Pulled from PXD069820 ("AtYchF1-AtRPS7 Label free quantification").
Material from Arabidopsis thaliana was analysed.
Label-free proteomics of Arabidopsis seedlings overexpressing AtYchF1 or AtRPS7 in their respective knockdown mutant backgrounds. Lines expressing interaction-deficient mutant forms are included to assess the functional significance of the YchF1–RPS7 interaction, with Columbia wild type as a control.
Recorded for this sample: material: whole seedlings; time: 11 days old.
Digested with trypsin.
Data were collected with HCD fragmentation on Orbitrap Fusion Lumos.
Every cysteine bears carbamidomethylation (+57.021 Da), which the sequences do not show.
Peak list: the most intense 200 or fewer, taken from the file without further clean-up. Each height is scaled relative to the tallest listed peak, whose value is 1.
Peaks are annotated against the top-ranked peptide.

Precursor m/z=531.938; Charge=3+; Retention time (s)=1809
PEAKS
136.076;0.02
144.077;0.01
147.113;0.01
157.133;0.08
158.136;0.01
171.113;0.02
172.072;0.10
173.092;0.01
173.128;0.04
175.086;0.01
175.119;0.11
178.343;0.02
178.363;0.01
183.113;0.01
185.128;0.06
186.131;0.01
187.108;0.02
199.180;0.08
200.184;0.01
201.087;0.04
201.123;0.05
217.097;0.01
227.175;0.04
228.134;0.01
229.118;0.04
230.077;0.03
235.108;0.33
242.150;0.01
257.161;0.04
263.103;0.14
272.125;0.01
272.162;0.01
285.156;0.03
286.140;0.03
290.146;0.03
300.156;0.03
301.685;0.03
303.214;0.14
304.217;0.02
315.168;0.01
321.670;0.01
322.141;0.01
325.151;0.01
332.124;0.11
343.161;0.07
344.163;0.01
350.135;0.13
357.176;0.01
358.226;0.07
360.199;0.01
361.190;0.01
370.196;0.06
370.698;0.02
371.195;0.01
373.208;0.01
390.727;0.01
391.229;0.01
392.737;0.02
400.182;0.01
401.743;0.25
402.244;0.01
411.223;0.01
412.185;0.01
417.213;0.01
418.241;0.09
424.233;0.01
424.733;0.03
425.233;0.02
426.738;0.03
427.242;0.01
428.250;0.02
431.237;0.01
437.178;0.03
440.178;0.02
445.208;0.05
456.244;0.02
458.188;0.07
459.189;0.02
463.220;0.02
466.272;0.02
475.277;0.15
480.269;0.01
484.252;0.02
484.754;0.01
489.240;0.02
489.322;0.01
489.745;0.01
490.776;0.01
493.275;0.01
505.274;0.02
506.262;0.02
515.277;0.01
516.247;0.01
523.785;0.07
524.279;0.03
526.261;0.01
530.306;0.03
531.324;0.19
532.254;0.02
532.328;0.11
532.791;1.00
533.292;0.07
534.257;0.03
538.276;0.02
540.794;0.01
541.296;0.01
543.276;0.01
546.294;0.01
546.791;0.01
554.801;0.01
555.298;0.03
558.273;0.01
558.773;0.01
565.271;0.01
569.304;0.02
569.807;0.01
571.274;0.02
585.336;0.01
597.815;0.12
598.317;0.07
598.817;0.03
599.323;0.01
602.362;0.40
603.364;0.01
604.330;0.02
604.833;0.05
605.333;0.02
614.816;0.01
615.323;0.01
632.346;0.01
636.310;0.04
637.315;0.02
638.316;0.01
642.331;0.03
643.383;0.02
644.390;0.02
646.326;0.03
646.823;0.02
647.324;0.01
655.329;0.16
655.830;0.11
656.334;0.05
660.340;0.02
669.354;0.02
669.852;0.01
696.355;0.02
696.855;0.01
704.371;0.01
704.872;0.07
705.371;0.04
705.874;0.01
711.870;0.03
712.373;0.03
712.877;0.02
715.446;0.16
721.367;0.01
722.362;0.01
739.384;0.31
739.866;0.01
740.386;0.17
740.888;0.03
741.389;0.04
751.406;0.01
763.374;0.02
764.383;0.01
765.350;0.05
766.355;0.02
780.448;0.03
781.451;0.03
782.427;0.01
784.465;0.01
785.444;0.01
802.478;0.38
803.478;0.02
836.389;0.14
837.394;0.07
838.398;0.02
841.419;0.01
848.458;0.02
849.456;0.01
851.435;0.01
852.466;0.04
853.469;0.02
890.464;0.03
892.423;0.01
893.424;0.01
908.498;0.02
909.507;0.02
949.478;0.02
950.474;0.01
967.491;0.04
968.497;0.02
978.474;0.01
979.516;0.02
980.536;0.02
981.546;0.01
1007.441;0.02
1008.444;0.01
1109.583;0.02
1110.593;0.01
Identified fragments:
m/z 175.119: y1 +R
m/z 303.214: y2 +K
m/z 418.241: y3 +D
m/z 505.274: y4 +S
m/z 642.331: y5 +H
m/z 321.670: y5 2+
m/z 739.384: y6 +P
m/z 370.196: y6 2+
m/z 852.466: y7 +I
m/z 426.738: y7 2+
m/z 967.491: y8 +D
m/z 484.252: y8 2+
m/z 540.794: y9 2+ +L
m/z 569.304: y10 2+ +G
m/z 597.815: y11 2+ +G
m/z 655.329: y12 2+ +D
m/z 711.870: y13 2+ +L
m/z 172.072: b2 +(+43.01)-GA
m/z 285.156: b3 +L
m/z 400.182: b4 +D
m/z 721.367: y6-H2O
m/z 361.190: y6-H2O 2+
m/z 949.478: y8-H2O
m/z 646.326: y12-H2O 2+
m/z 144.077: a2
m/z 257.161: a3
m/z 526.261: prec-NH3 3+
m/z 228.134: internal GGL
m/z 230.077: internal DGG
m/z 286.140: internal LDG
m/z 300.156: internal ALD
m/z 343.161: internal LDGG
m/z 357.176: internal ALDG
m/z 437.178: internal PHSD
m/z 565.271: internal PHSDK
m/z 304.217: y2 isotope
m/z 344.163: internal LDGG isotope
m/z 370.698: y6 2+ isotope
m/z 427.242: y7 2+ isotope
m/z 484.754: y8 2+ isotope
m/z 541.296: y9 2+ isotope
m/z 569.807: y10 2+ isotope
m/z 598.317: y11 2+ isotope
m/z 598.817: y11 2+ 2nd isotope
m/z 599.323: y11 2+ 3rd isotope
m/z 646.823: y12-H2O 2+ isotope
m/z 647.324: y12-H2O 2+ 2nd isotope
m/z 655.830: y12 2+ isotope
m/z 656.334: y12 2+ 2nd isotope
m/z 712.373: y13 2+ isotope
m/z 712.877: y13 2+ 2nd isotope
m/z 740.386: y6 isotope
m/z 741.389: y6 2nd isotope
m/z 853.469: y7 isotope
m/z 950.474: y8-H2O isotope
m/z 968.497: y8 isotope
Candidate sequences:
  (+43.01)-GALDGGLDIPHSDKR 80%
Observed mass: 1592.792 Da